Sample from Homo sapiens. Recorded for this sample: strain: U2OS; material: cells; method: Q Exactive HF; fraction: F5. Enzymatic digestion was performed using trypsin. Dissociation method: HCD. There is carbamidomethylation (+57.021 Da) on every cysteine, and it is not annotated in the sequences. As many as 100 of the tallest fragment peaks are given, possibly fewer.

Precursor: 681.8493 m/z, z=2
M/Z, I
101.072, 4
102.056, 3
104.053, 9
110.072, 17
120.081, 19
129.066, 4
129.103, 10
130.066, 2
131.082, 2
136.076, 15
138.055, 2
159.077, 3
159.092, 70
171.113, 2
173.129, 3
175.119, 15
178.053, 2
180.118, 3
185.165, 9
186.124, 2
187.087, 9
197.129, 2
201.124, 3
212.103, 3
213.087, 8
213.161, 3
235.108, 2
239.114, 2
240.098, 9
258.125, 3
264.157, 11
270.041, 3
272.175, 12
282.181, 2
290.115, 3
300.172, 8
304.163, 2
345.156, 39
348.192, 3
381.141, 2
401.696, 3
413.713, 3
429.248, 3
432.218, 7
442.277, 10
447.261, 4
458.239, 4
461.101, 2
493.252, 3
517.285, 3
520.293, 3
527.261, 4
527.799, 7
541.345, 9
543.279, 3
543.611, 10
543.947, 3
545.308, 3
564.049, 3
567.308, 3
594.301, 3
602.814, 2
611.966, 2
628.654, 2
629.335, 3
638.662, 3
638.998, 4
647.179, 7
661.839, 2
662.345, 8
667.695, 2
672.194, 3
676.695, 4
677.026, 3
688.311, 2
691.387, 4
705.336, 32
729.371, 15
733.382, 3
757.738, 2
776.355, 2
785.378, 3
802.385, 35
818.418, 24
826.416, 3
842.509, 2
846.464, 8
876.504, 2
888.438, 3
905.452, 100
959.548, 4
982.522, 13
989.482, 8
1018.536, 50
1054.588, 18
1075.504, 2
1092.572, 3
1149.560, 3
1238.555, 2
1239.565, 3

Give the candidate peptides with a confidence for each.
SAWLSLCLQER (prob. 99%)

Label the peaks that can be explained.
  101.072 imm. Q
  102.056 imm. E
  131.082 a2
  159.077 b2
  159.092 imm. W
  173.129 internal LS-CO
  175.119 y1
  201.124 internal LS
  258.125 internal AW
  272.175 internal WL-CO
  300.172 internal WL
  304.163 y2
  345.156 b3
  432.218 y3
  458.239 b4
  527.261 b5-H2O
  545.308 y4
  594.301 y9-NH3++
  602.814 y9++
  688.311 y5-NH3
  705.336 y5
  818.418 y6
  905.452 y7
  1018.536 y8

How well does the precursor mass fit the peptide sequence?
Using the theoretical m/z of 681.8454, one obtains an error of +5.8 ppm.

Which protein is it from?
DNA polymerase lambda (POLL, Q9UGP5), residues 112 to 122.

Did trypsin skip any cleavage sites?
Zero missed sites.

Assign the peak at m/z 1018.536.
That's y8 at m/z 1018.536, in other words the last 8 residues (LSLCLQER), charge 1+.